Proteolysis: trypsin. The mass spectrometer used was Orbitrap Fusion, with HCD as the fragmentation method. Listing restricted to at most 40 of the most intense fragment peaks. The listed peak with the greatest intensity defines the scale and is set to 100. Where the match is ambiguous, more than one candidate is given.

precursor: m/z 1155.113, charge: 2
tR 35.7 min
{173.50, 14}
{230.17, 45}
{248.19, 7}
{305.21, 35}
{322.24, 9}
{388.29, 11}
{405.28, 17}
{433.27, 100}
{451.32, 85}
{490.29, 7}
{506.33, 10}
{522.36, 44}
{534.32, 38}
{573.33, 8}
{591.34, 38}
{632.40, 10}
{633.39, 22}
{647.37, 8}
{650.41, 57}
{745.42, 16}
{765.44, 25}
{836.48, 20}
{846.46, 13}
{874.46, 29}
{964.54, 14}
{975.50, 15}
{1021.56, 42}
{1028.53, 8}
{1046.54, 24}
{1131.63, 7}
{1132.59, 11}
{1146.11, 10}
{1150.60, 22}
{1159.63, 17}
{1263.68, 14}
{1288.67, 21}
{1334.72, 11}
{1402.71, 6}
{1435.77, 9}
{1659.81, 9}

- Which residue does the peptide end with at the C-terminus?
  K, that is, lysine.

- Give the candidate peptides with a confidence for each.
  [TMTpro]-QTGPGETALEGGAADQAK[TMTpro]
How sure: 99%
Also possible: none

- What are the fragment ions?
  305.21 (tag ion), 405.28 (a1), 433.27 (b1), 451.32 (y1), 506.33 (a2), 522.36 (y2), 534.32 (b2), 573.33 (b3-H2O), 591.34 (b3), 632.40 (y3-H2O), 633.39 (y3-NH3), 650.41 (y3), 745.42 (b5), 765.44 (y4), 836.48 (y5), 846.46 (a6), 874.46 (b6), 964.54 (y7), 975.50 (b7), 1021.56 (y8), 1028.53 (b8-H2O), 1046.54 (b8), 1131.63 (a9), 1132.59 (y9-H2O), 1146.11 (precursor-H2O(2+)), 1150.60 (y9), 1159.63 (b9), 1263.68 (y10), 1288.67 (b10), 1334.72 (y11), 1402.71 (b12), 1435.77 (y12), 1659.81 (b15)

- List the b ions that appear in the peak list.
  b1, b2, b3, b5, b6, b7, b8, b9, b10, b12 and b15.

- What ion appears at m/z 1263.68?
  The ion y10 gives the peak at m/z 1263.68; it corresponds to the last 10 residues (LEGGAADQAK), charge 1+.